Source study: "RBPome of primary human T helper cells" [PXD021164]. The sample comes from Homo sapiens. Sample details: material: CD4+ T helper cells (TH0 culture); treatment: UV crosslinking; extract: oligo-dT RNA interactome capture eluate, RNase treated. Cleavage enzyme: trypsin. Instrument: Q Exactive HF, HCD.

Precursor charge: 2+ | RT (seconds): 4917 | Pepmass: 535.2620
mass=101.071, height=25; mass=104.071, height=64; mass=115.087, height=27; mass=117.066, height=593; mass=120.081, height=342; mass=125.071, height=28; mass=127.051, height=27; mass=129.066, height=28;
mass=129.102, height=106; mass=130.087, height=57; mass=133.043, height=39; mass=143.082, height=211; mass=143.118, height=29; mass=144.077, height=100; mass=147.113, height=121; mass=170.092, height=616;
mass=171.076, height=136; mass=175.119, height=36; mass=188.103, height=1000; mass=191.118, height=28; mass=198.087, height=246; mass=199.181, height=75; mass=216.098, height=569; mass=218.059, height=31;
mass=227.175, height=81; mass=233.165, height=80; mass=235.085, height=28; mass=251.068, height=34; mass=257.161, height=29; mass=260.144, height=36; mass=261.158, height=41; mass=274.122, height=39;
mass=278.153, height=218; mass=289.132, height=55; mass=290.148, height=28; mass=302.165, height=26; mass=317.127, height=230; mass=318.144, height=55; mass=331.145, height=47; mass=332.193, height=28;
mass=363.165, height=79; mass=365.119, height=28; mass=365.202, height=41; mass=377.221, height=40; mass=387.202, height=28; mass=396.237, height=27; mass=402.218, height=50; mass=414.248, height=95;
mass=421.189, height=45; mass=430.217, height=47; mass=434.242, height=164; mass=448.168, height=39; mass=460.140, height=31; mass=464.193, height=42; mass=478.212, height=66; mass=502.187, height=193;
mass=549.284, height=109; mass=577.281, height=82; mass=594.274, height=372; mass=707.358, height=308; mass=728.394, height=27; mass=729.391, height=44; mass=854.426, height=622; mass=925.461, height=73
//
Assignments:
147.113 y1
278.153 y2
377.221 y3
434.242 y4
594.274 y5
707.358 y6
854.426 y7
925.461 y8
216.098 b2
363.165 b3
129.102 y1-H2O
130.087 y1-NH3
260.144 y2-H2O
198.087 b2-H2O
117.066 a1
188.103 a2
218.059 internal C(cam)G
233.165 internal FL-CO
261.158 internal FL
274.122 internal LC(cam)
317.127 internal C(cam)GV
331.145 internal LC(cam)G
421.189 internal FLC(cam)
448.168 internal C(cam)GVM
478.212 internal FLC(cam)G
120.081 Imm-F
133.043 Imm-C(cam)
Assignment: (cam)-SAFLC(cam)GVMK
Est. probability: 0.85
Other possibilities: something else, probability 0.15
Modifications: carbamidomethylation on the N-terminus and carbamidomethylation on C5
Mass error: -0.2 ppm
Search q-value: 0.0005
Observed mass: 1068.509 Da
Residues whose order the peaks leave open: none